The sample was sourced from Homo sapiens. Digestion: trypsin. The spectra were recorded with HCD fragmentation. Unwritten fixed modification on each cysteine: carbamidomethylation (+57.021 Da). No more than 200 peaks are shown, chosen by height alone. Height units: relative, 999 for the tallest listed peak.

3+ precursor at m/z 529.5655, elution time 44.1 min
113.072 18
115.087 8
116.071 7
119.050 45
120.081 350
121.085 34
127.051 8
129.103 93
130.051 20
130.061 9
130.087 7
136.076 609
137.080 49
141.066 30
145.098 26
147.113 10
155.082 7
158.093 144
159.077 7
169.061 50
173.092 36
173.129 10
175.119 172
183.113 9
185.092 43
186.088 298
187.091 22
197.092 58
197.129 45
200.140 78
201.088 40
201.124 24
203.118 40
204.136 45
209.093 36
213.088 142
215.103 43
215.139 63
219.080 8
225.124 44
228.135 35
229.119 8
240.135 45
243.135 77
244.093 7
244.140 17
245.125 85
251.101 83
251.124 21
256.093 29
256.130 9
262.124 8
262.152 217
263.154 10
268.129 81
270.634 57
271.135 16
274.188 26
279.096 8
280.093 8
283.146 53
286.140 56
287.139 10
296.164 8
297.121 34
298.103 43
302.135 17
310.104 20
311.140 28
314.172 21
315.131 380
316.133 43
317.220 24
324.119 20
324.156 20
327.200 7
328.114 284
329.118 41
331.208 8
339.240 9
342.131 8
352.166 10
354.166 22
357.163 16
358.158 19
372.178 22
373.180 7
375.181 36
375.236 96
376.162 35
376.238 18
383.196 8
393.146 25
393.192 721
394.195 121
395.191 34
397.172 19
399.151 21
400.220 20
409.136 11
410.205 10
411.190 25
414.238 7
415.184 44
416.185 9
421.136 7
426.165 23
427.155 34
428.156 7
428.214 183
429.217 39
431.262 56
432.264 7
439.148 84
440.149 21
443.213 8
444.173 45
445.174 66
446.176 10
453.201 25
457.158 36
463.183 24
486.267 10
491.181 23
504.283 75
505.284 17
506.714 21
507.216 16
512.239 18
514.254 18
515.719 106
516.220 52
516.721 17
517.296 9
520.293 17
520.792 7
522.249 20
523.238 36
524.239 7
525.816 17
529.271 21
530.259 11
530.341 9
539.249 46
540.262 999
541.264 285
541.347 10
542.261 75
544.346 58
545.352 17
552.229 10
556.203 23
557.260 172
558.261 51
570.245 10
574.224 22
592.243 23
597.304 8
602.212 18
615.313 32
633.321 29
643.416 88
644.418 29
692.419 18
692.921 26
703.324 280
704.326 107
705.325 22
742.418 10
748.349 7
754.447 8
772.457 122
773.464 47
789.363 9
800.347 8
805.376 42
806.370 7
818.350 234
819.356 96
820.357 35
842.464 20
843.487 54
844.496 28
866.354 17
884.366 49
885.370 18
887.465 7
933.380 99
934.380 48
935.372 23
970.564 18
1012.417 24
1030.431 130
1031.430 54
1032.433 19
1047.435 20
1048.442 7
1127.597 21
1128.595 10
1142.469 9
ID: NAEIEPDDYFMSR (confident)
Modified residues: none; Molecular formula: C68H99N17O25S; Mass error: +1.8 ppm; Protein match: Nuclease EXOG, mitochondrial (EXOG, Q9Y2C4); Residues: 334-346; Taxon: Homo sapiens; Measured neutral mass: 1585.675 Da
Ion assignments:
| m/z | ion |
|---|---|
| 120.081 | imm. F |
| 121.085 | imm. F iso1 |
| 136.076 | imm. Y |
| 137.080 | imm. Y iso1 |
| 158.093 | a2 |
| 169.061 | b2-NH3 |
| 173.092 | int AE-CO |
| 175.119 | y1 |
| 185.092 | int PD-CO |
| 186.088 | b2 |
| 187.091 | b2 iso1 |
| 201.088 | int AE |
| 213.088 | int PD |
| 215.139 | int EI-CO |
| 219.080 | int MS |
| 225.124 | int EI-H2O |
| 243.135 | int EI |
| 244.140 | y2-H2O |
| 245.125 | y2-NH3 |
| 251.101 | int DY-CO |
| 262.124 | y4-NH3^2+ |
| 262.152 | y2 |
| 263.154 | y2 iso1 |
| 270.634 | y4^2+ |
| 271.135 | y4^2+ iso1 |
| 279.096 | int DY |
| 283.146 | int YF-CO |
| 287.139 | a3 |
| 296.164 | int AEI-H2O |
| 297.121 | b3-H2O |
| 298.103 | b3-NH3 |
| 311.140 | int YF |
| 314.172 | int AEI |
| 315.131 | b3 |
| 316.133 | b3 iso1 |
| 324.119 | int EPD-H2O |
| 328.114 | int PDD |
| 329.118 | int PDD iso1 |
| 342.131 | int EPD |
| 352.166 | y5^2+ |
| 354.166 | int EIE-H2O |
| 372.178 | int EIE |
| 373.180 | int EIE iso1 |
| 375.181 | y3-H2O |
| 376.162 | y3-NH3 |
| 393.192 | y3 |
| 394.195 | y3 iso1 |
| 400.220 | a4 |
| 410.205 | b4-H2O |
| 411.190 | b4-NH3 |
| 426.165 | int DYF |
| 428.214 | b4 |
| 429.217 | b4 iso1 |
| 443.213 | int AEIE |
| 457.158 | int EPDD |
| 491.181 | int PDDY |
| 506.714 | y8-H2O^2+ |
| 507.216 | y8-H2O^2+ iso1 |
| 515.719 | y8^2+ |
| 516.220 | y8^2+ iso1 |
| 516.721 | y8^2+ iso2 |
| 522.249 | y4-H2O |
| 523.238 | y4-NH3 |
| 524.239 | y4-NH3 iso1 |
| 539.249 | b5-H2O |
| 540.262 | y4 |
| 541.264 | y4 iso1 |
| 557.260 | b5 |
| 558.261 | b5 iso1 |
| 703.324 | y5 |
| 704.326 | y5 iso1 |
| 705.325 | y5 iso2 |
| 800.347 | y6-H2O |
| 818.350 | y6 |
| 819.356 | y6 iso1 |
| 820.357 | y6 iso2 |
| 866.354 | b8-H2O |
| 884.366 | b8 |
| 885.370 | b8 iso1 |
| 933.380 | y7 |
| 934.380 | y7 iso1 |
| 1012.417 | y8-H2O |
| 1030.431 | y8 |
| 1031.430 | y8 iso1 |
| 1032.433 | y8 iso2 |
| 1047.435 | b9 |
| 1048.442 | b9 iso1 |